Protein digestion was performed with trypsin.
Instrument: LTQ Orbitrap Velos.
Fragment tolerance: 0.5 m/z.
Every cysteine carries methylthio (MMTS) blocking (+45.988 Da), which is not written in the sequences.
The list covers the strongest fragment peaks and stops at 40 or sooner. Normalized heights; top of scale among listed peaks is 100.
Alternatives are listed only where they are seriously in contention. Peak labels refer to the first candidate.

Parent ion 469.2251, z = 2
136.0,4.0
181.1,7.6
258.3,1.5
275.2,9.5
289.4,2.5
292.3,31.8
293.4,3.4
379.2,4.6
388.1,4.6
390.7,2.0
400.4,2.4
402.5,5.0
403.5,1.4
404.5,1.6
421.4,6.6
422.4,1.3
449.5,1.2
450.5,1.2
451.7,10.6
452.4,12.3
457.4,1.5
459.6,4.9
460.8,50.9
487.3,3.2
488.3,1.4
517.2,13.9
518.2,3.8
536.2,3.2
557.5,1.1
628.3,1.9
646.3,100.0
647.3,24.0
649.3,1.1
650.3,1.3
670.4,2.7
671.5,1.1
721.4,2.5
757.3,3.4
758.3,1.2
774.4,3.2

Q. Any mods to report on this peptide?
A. Negative.

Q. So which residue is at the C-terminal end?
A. Arginine [R].

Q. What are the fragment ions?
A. 289.4 -> y2, 402.5 -> y3, 517.2 -> y4, 646.3 -> y5, 774.4 -> y6, 292.3 -> b2, 421.4 -> b3, 536.2 -> b4, 757.3 -> y6-NH3, 275.2 -> b2-NH3, 403.5 -> y3 13C, 422.4 -> b3 13C, 647.3 -> y5 13C, 758.3 -> y6-NH3 13C

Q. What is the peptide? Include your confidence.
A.
- YQEDLNR (90%)

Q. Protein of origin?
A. Malic enzyme (BEMITA_LOCUS8305, A0A9P0C904), residues 111 to 117.